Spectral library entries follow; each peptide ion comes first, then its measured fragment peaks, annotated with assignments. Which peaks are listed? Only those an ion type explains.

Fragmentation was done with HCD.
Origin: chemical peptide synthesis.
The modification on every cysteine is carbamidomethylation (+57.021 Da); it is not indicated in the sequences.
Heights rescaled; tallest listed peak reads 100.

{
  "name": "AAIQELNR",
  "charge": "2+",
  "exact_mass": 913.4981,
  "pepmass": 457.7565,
  "mz_array": [659.347,531.289,642.322,772.432,175.119,402.246,242.150,321.172,115.087,143.082,641.337,289.162,157.134,272.135,256.166,513.277,843.465,330.177,258.108,185.128,386.720,158.093,371.194,385.216,514.267,240.098],
  "intensity_array": [100,62,34,32,25,24,20,16,16,14,13,12,10,6,6,5,4,4,4,4,4,3,3,3,3,2],
  "ann": ["y5","y4","y5-NH3","y6","y1","y3","internal IQ","y5-H2O^2","a2","b2","y5-H2O","y2","internal AI-CO","y2-NH3","b3","y4-H2O","y7","y5^2","internal QE","internal AI","y6^2","y1-NH3","internal IQE","y3-NH3","y4-NH3","internal QE-H2O"]
}
Reliability: secure

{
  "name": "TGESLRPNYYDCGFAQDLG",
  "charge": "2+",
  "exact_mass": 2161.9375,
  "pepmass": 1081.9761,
  "mz_array": [644.336,987.917,866.376,1660.707,830.857,1296.586,1181.559,1731.743,315.130,432.209,1018.494,930.405,979.410,1044.461,503.246,1456.616,428.214,1513.639,757.324,1035.954,414.198,1073.470,244.093,1519.617,855.433,978.912,357.177,200.103,229.118,857.368,1072.969,821.851,1035.455,462.198,304.150,120.081,921.898,189.123,982.396,1703.740,1632.711,201.123,288.119,632.303,1145.454,650.315,748.313,707.334,365.127],
  "intensity_array": [100,94,50,46,45,45,40,37,37,36,35,35,34,34,23,23,23,23,20,20,19,19,17,16,16,15,14,14,13,13,12,11,10,9,9,9,9,8,7,7,7,6,6,6,6,6,6,6,6],
  "ann": ["b6","b17^2","b15^2","b14","b14^2","b11","b10","b15","internal AQD","y4","b9","b16^2","b17-NH3^2","b18^2","y5","b12","internal AQDL","b13","b13^2","b18-NH3^2","y4-H2O","p-NH3^2","internal QD","y13","b8","b17-H2O^2","internal QDL","internal AQ","internal DL","b15-H2O^2","p-H2O^2","b14-H2O^2","b18-H2O^2","internal FAQD","y3","immonium F","b16-NH3^2","y2","y9","a15","a14","internal SL","b3","y6-H2O","y10","y6","b13-H2O^2","y7","internal CGF"]
}
Reliability: secure

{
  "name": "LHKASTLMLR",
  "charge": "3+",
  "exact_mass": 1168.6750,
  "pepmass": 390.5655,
  "mz_array": [419.243,532.328,528.803,288.203,791.444,251.150,175.119,110.071,460.273,352.871,266.161,245.132,720.408,633.376,450.282,638.362,310.679,187.144,217.137,620.353,919.537,223.155,266.669,271.176,519.799,519.304,402.216,367.222,537.315,358.215,210.125,384.562,376.228,451.762,319.683,215.139,751.453,610.367,337.198,379.249],
  "intensity_array": [100,37,30,29,21,17,15,12,10,9,8,7,7,7,6,6,6,5,5,5,4,4,4,4,4,4,3,3,3,3,3,3,3,3,2,2,2,2,2,2],
  "ann": ["y3","y4","y9^2","y2","y7","b2","y1","immonium H","y8^2","y9^3","internal HK","internal LM","y6","y5","b4","b6","b6-H2O^2","internal TL-CO","internal LM-CO","b6-H2O","y8","a2","y4^2","y2-NH3","y9-H2O^2","b5-H2O","y3-NH3","b7-H2O^2","b5","internal LML","y3^2","p-H2O^3","b7^2","y8-NH3^2","b6^2","internal TL","b7","a6","internal HKA","b3"]
}
Reliability: secure